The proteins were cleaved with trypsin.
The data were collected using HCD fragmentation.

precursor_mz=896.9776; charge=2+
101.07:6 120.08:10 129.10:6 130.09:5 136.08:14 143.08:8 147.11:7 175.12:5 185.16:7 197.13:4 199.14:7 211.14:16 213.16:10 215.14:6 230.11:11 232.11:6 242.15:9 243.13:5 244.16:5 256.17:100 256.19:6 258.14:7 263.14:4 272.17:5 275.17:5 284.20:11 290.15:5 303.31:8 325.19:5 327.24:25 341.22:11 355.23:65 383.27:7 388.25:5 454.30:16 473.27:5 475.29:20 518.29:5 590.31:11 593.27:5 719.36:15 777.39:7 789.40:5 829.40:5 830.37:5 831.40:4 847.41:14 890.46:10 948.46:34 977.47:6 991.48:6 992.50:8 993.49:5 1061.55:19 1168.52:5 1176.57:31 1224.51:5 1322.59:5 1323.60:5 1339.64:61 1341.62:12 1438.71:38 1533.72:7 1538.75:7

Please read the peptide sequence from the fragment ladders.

The precursor ion at m/z 896.9776 carries charge 2+, so its neutral mass is 1791.941 Da.

y series, C-terminal residue first, counted from water plus a proton (19.018):
y1 147.11: +128.09 = K
y2 275.17: +128.06 = Q
y3 388.25: +113.08 = L/I
y4 475.29: +87.04 = S
y5 590.31: +115.02 = D
y6 719.36: +129.05 = E
y8 948.46: +229.10 = a gap that fits Q + T (order open)
y9 1061.55: +113.09 = L/I
y10 1176.57: +115.02 = D
y11 1339.64: +163.07 = Y
y12 1438.71: +99.07 = V
Beyond the last y ion, up to the whole peptide (MH+): 354.24 = a gap, left open

b series, read from the N-terminus, starting from a proton (1.007):
b2 143.08: +142.07 = maybe A + A
b3 256.17: +113.09 = L/I
b4 355.23: +99.06 = V
b5 454.30: +99.07 = V

These steps get as far as <142.07>LVVYDL<229.10>EDSLQK, leaving the gaps open. Any L could be I.

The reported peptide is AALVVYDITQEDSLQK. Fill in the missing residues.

142.07: AA, 142.074 by calculation
229.10: TQ, 229.106 by calculation
Its calculated mass is 1791.925 Da, and the precursor gives 1791.941.

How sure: 90%
Matched peaks: [(147.11, "y1"), (275.17, "y2"), (388.25, "y3"), (475.29, "y4"), (590.31, "y5"), (719.36, "y6"), (948.46, "y8"), (1061.55, "y9"), (1176.57, "y10"), (1339.64, "y11"), (1438.71, "y12"), (143.08, "b2"), (256.17, "b3"), (355.23, "b4"), (454.30, "b5"), (129.10, "y1-H2O"), (130.09, "y1-NH3"), (258.14, "y2-NH3"), (829.40, "y7-H2O"), (327.24, "a4"), (185.16, "int. LV-CO"), (197.13, "int. IT-H2O"), (199.14, "int. VV"), (213.16, "int. LV"), (215.14, "int. IT"), (230.11, "int. TQ"), (242.15, "int. LQ"), (263.14, "int. VY"), (284.20, "int. ALV"), (383.27, "int. ALVV"), (101.07, "imm(Q)"), (136.08, "imm(Y)")]